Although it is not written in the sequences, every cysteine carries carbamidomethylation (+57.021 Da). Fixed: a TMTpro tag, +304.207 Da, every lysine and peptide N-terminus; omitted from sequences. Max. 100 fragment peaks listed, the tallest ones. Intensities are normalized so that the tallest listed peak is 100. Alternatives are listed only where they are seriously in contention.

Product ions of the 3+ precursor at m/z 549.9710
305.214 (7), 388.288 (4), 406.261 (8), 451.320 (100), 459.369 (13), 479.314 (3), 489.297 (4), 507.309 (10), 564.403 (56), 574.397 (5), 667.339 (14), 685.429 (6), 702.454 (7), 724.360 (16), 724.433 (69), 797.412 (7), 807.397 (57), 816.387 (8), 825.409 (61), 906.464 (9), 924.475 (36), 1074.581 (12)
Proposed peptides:
- TTCGTVCLK [confident]
Theoretical neutral mass: 1646.8981 Da
Precursor error: -4.2 ppm
Cleavages seen: 8 of 8
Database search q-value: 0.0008
Protein match: CD151 antigen (CD151, P48509)
Location: 9-17
Taxon: Homo sapiens
Neutral mass: 1646.891 Da
Order not fixed by the main ion series: none
Labelled peaks: {"y(1)": 451.320, "y(3)": 724.433, "b(5)": 825.409, "b(5)-H2O": 807.397, "y(2)": 564.403, "b(6)": 924.475, "b(4)": 724.360, "b(3)": 667.339, "b(2)": 507.309, "b(6)-H2O": 906.464, "b(1)": 406.261, "a(5)": 797.412, "intact tag": 305.214, "b(2)-H2O": 489.297, "a(2)": 479.314}

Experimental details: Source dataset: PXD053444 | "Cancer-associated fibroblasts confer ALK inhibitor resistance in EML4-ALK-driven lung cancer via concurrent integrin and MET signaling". Species of origin: Homo sapiens. Experimental condition: run type: fraction series; extract: whole proteome (no phospho-enrichment); tmt channels: vehicle (DMSO) or ALK inhibitor (AL1), monoculture or coculture with fibroblasts, 4 replicates each; fraction: 18. Digest: trypsin. Note that the instrument was Q Exactive.